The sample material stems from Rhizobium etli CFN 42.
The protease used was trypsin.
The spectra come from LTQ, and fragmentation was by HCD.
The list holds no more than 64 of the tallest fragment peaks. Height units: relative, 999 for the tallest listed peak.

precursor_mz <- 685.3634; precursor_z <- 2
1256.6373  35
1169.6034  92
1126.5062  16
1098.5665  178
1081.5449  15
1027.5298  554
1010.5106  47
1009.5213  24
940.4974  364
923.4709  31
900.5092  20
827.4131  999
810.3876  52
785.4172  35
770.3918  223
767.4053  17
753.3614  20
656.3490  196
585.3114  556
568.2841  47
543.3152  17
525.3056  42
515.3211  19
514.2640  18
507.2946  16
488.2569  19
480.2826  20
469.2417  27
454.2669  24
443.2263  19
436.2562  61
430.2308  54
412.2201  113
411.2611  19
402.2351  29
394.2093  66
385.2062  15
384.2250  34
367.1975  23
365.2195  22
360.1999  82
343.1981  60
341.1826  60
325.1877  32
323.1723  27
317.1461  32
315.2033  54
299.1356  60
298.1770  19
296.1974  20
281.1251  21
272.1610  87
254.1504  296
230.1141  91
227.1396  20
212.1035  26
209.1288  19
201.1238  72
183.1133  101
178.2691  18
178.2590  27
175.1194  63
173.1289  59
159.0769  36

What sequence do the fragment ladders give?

With m/z 685.3634 and charge 2+, the precursor has a neutral mass of 1368.712 Da.

Take water plus a proton (19.018) as the start and read the y series from the C-terminus:
y1 175.1194: +156.1016 = R
y3 360.1999: +185.0805 = perhaps A + N, or G + Q (order unknown)
y4 488.2569: +128.0570 = Q
y5 585.3114: +97.0545 = P
y6 656.3490: +71.0376 = A
y7 770.3918: +114.0428 = N
y8 827.4131: +57.0213 = G
y9 940.4974: +113.0843 = L/I
y10 1027.5298: +87.0324 = S
y11 1098.5665: +71.0367 = A
y12 1169.6034: +71.0369 = A
y13 1256.6373: +87.0339 = S
MH+ - last y ion: 113.08 = L/I

b ladder (N-terminus first), start = proton (1.007):
b2 201.1238: +200.1165 = perhaps L/I + S, or T + V (order unknown)
b3 272.1610: +71.0372 = A
b4 343.1981: +71.0371 = A
b5 430.2308: +87.0327 = S
b6 543.3152: +113.0844 = L/I
b ion 785.4172: +242.1020 = perhaps N + Q (order unknown)

Together the steps give LSAASLGNAPQ[gap 185.0805]R, with each open stretch written as its mass. I and L are not distinguished.

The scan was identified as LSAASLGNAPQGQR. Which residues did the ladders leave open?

185.0805 = GQ (calculated 185.080)
The peptide's calculated mass is 1368.711 Da.

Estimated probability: 0.99
Interpreted peaks:
- 175.1194: y1
- 360.1999: y3
- 488.2569: y4
- 585.3114: y5
- 656.3490: y6
- 770.3918: y7
- 827.4131: y8
- 940.4974: y9
- 1027.5298: y10
- 514.2640: y10^2
- 1098.5665: y11
- 1169.6034: y12
- 1256.6373: y13
- 201.1238: b2
- 272.1610: b3
- 343.1981: b4
- 430.2308: b5
- 543.3152: b6
- 785.4172: b9
- 568.2841: y5-NH3
- 753.3614: y7-NH3
- 810.3876: y8-NH3
- 923.4709: y9-NH3
- 1009.5213: y10-H2O
- 1081.5449: y11-NH3
- 183.1133: b2-H2O
- 254.1504: b3-H2O
- 325.1877: b4-H2O
- 412.2201: b5-H2O
- 525.3056: b6-H2O
- 767.4053: b9-H2O
- 173.1289: a2
- 315.2033: a4
- 402.2351: a5
- 515.3211: a6
- 159.0769: SA internal
- 212.1035: SAA-H2O internal
- 230.1141: SAA internal
- 317.1461: SAAS internal